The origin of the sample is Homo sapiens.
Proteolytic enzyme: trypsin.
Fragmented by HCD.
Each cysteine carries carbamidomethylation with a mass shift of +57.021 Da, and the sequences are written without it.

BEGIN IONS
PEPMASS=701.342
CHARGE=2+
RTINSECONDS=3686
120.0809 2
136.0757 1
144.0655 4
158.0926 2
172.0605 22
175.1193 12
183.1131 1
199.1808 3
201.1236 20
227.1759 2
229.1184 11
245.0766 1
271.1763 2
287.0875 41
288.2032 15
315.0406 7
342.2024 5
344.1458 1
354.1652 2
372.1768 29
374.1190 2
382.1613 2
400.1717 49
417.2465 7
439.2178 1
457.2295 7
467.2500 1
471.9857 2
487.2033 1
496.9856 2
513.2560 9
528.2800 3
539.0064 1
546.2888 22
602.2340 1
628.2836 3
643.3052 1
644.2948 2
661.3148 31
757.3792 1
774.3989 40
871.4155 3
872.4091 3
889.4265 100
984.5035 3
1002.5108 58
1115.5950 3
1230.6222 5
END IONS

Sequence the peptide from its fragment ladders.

The precursor appears at m/z 701.342 with charge 2+; its neutral mass is 1400.669 Da.

Beginning at water plus a proton (19.018), read the y ions from the C-terminus:
y1 175.1193: +156.1015 = R
y2 288.2032: +113.0839 = L/I
y3 417.2465: +129.0433 = E
y4 546.2888: +129.0423 = E
y5 661.3148: +115.0260 = D
y6 774.3989: +113.0841 = L/I
y7 889.4265: +115.0276 = D
y8 1002.5108: +113.0843 = L/I
y9 1115.5950: +113.0842 = L/I
y10 1230.6222: +115.0272 = D
How far from the last y ion to MH+? 171.05 = possibly G + N

b series from the N-terminal end, starting value H+ (1.007):
b(n) 172.0605: +171.0532 = possibly G + N
b(n) 287.0875: +115.0270 = D
b(n) 400.1717: +113.0842 = L/I
b(n) 513.2560: +113.0843 = L/I
b(n) 628.2836: +115.0276 = D

Sequence with mass gaps: [171.0532]DLLDLDEELR. Read L as L or I.

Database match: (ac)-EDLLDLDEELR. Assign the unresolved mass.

171.0532 Da is (ac)-E, whose residues add up to 171.053.
The peptide's calculated mass is 1400.667 Da.

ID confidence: very high
Annotation: a1 = 144.0655, y1-NH3 = 158.0926, b1 = 172.0605, y1 = 175.1193, int(LL-CO) = 199.1808, int(DL-CO) = 201.1236, int(LL) = 227.1759, int(DL) = 229.1184, int(DE) = 245.0766, y2-NH3 = 271.1763, b2 = 287.0875, y2 = 288.2032, int(DLL) = 342.2024, int(DLD) = 344.1458, a3 = 372.1768, int(DEE) = 374.1190, b3-H2O = 382.1613, b3 = 400.1717, y3 = 417.2465, int(DLLD) = 457.2295, int(LDEE) = 487.2033, b4 = 513.2560, y4-H2O = 528.2800, y4 = 546.2888, b5 = 628.2836, y5-H2O = 643.3052, y5-NH3 = 644.2948, y5 = 661.3148, y6-NH3 = 757.3792, y6 = 774.3989, y7-H2O = 871.4155, y7 = 889.4265, y8-H2O = 984.5035, y8 = 1002.5108, y9 = 1115.5950, y10 = 1230.6222